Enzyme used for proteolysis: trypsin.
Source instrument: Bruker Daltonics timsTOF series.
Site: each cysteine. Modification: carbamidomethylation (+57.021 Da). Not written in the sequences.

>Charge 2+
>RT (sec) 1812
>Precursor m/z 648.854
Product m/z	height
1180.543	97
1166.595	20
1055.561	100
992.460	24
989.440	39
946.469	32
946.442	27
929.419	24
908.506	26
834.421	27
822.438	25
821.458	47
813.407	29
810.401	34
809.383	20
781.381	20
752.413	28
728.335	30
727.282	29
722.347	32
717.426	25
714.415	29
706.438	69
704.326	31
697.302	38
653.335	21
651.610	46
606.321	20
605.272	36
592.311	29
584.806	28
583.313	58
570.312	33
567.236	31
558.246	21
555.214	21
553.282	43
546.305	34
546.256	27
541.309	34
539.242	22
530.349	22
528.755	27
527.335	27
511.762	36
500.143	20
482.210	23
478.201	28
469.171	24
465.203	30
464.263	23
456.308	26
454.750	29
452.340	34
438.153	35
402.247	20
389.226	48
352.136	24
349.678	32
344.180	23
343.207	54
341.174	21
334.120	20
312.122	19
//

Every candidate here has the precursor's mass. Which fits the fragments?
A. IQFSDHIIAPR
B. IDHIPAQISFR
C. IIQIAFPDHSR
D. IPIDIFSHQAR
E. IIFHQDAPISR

Answer A: IQFSDHIIAPR. Matches among the b and y ions: 8 for A, 1 for B, 1 for C, 1 for D and 1 for E.

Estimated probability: 99%
Peak identities:
- 343.207: y_3
- 454.750: y_8^2+
- 553.282: b_10-NH3^2+
- 583.313: y_10-H2O^2+
- 592.311: y_10^2+
- 706.438: y_6
- 728.335: b_6
- 821.458: y_7
- 908.506: y_8
- 1055.561: y_9
- 1166.595: y_10-NH3